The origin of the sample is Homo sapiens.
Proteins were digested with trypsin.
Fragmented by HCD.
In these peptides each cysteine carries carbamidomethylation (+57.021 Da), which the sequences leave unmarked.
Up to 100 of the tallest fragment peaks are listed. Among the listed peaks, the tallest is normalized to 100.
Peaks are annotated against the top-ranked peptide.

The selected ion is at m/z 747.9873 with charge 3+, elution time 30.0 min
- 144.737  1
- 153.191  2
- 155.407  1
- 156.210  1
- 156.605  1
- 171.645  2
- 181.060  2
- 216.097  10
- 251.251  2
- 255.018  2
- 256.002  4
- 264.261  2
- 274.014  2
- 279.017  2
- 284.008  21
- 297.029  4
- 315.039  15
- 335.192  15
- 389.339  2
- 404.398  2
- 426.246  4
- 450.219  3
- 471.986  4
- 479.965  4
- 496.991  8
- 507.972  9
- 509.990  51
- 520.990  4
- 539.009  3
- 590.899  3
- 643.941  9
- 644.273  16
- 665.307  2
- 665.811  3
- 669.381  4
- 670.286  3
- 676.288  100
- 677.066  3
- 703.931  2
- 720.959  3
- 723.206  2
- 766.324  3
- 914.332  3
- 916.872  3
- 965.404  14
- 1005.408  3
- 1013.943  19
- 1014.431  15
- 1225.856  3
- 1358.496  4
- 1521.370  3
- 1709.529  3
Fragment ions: {"y4": 426.246, "y6": 669.381, "y6++": 335.192, "y8++": 450.219, "y12++": 665.307, "y14++": 766.324, "y17++": 916.872, "y18++": 965.404, "y18+++": 643.941, "y19++": 1013.943, "y19+++": 676.288, "b2": 216.097, "y19-NH3++": 1005.408, "y18+++ iso1": 644.273, "y12++ iso1": 665.811}
Ranked matches:
  SQPPGEDSDTDVDDDSRPPGR (prob. 90%)
PTMs: none
Calculated monoisotopic mass: 2240.9418 Da
Backbone bonds with an ion: 8 of 20
From protein: Mediator of DNA damage checkpoint protein 1 (MDC1, Q14676)
Protein positions: 292-312
Protein's organism: Homo sapiens